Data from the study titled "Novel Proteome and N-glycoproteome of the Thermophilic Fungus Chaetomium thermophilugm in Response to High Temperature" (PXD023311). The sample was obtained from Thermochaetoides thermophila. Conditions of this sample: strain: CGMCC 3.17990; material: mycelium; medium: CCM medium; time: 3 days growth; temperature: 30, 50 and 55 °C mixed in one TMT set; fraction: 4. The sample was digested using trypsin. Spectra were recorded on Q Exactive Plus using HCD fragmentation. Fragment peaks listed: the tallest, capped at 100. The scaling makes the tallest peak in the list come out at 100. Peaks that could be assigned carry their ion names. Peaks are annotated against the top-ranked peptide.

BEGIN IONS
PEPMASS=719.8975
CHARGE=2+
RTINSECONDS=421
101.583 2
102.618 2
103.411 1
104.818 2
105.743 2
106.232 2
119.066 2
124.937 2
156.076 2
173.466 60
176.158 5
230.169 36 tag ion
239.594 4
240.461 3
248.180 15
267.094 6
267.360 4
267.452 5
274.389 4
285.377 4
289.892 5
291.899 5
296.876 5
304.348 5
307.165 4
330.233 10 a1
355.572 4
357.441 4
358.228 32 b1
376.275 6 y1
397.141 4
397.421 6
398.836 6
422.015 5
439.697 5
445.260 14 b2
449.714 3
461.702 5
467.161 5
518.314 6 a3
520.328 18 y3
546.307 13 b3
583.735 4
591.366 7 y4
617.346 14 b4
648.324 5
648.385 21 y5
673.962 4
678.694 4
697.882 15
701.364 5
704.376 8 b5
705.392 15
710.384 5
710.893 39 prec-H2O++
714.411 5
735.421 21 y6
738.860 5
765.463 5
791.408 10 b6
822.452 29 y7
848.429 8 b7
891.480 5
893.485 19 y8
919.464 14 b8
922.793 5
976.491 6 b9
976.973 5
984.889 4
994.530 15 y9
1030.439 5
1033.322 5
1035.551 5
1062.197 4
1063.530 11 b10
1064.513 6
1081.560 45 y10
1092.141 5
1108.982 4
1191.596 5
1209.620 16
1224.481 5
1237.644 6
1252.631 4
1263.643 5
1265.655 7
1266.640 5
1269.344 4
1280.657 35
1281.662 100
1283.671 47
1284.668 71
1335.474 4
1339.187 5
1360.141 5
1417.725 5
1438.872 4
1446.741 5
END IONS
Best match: (tmt)-QSTASSGAGSK(tmt)
Match confidence: near certain, 99%
Mods: a TMT 6/10/11-plex tag on the N-terminus and a TMT 6/10/11-plex tag on K11
Chemical formula: C53[13C]8H105N15[15N]2O22
Calculated mass: 1437.7829 Da
Mass error: -1.7 ppm
Protein's organism: Chaetomium thermophilum
Observed mass: 1437.780 Da